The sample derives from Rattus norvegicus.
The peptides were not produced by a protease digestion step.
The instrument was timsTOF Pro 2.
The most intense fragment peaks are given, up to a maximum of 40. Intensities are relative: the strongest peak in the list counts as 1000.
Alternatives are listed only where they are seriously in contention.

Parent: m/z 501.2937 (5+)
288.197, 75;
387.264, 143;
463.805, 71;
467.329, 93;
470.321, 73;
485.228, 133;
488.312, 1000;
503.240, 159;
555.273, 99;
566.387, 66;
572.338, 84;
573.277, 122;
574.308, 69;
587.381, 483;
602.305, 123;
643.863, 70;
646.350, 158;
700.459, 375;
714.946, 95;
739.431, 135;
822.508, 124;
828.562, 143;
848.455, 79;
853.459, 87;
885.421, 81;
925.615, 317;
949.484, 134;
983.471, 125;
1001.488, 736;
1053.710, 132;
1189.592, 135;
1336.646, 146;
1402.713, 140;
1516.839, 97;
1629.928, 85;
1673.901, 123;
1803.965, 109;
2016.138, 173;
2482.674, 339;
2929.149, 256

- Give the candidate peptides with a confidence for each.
  SAKSEVKESKDFIKPKLVTVIR, 99%

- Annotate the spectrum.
  y2: 288.197
y3: 387.264
int IKPK: 467.329
b5-H2O: 485.228
y4: 488.312
b5: 503.240
a6: 574.308
y5: 587.381
b6: 602.305
y6: 700.459
y12++: 714.946
y19+++: 739.431
y14++: 822.508
y7: 828.562
y8: 925.615
y9: 1053.710
b11: 1189.592
b12: 1336.646

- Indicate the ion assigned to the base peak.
  m/z: 488.312 | Ion: y4 | Description: the last 4 residues (TVIR), charge 1+

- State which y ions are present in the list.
  y2, y3, y4, y5, y6, y7, y8, y9, y12, y14 and y19.